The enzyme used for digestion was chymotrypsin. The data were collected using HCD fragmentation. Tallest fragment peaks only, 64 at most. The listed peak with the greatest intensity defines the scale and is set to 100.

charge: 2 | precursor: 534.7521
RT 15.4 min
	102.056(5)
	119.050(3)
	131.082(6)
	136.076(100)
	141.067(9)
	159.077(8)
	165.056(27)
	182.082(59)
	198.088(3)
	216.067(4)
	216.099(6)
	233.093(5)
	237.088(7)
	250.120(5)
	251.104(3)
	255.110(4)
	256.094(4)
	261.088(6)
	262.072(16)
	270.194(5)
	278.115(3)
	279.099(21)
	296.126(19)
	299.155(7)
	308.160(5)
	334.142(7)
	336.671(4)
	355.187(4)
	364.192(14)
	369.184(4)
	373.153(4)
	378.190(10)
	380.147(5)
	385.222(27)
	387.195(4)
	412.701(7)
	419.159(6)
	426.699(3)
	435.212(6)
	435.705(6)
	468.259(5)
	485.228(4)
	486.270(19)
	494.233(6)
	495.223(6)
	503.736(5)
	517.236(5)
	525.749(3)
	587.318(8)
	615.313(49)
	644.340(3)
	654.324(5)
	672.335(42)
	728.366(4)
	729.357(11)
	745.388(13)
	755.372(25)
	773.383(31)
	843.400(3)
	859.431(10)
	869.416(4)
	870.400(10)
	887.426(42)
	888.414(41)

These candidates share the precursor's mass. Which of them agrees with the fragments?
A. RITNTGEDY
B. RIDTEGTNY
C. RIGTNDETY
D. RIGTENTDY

RIDTEGTNY, listed as B. The number of matched b and y ions is 3 for A, 12 for B, 3 for C and 3 for D.

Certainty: 0.99
What each peak is: y1 = 182.082, y2 = 296.126, b2 = 270.194, b3 = 385.222, b4 = 486.270, b5 = 615.313, b5++ = 308.160, b6 = 672.335, b6++ = 336.671, b7 = 773.383, b7++ = 387.195, b8 = 887.426, y2-H2O = 278.115, y2-NH3 = 279.099, y3-NH3 = 380.147, b4-H2O = 468.259, b5-H2O++ = 299.155, b6-H2O = 654.324, b7-H2O = 755.372, b7-H2O++ = 378.190, b8-H2O = 869.416, b8-NH3 = 870.400, b8-H2O++ = 435.212, b8-NH3++ = 435.705, a5 = 587.318, a6 = 644.340, a7 = 745.388, a8 = 859.431, precursor-H2O++ = 525.749, internal-GT-CO = 131.082, internal-GT-H2O = 141.067, internal-GT = 159.077, internal-TN-H2O = 198.088, internal-TN = 216.099, immonium E = 102.056, immonium Y = 136.076